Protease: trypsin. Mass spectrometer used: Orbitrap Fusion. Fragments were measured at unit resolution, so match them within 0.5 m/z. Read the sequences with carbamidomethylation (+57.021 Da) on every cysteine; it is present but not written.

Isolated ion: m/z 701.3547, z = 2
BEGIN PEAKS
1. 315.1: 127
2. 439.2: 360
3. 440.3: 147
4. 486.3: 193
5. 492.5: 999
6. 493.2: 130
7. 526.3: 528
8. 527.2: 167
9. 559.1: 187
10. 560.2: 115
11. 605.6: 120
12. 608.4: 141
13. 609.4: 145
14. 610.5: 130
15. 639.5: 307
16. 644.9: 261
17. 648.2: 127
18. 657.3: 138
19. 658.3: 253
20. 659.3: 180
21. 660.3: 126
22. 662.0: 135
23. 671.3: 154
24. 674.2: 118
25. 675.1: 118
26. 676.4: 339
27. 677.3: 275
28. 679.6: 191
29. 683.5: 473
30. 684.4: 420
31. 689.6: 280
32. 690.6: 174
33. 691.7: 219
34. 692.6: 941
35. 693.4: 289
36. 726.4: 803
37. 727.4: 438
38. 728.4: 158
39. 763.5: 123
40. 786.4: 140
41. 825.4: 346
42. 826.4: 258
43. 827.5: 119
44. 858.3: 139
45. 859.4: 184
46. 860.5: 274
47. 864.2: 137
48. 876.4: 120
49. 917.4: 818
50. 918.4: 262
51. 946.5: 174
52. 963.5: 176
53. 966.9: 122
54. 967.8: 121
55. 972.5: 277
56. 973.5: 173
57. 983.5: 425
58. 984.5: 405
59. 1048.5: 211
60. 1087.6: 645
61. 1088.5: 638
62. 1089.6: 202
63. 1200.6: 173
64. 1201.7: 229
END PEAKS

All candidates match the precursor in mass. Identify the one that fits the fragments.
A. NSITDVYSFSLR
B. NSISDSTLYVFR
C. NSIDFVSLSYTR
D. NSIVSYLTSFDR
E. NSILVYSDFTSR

Option C, NSIDFVSLSYTR.

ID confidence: high
Ion assignments: prec-H2O^2 = 692.6, y(6) = 726.4, y(9) = 1087.6, y(4) = 526.3, y(6) iso1 = 727.4, y(3) = 439.2, y(7) = 825.4, b(6) = 676.4, y(5) = 639.5, y(8) = 972.5, b(6)-H2O = 658.3, b(8)-NH3 = 859.4, b(9) = 963.5, b(9)-NH3 = 946.5, y(8) iso1 = 973.5, y(10) = 1200.6, y(4) iso1 = 527.2, y(3) iso1 = 440.3, b(3) = 315.1, b(7) = 763.5, b(8) = 876.4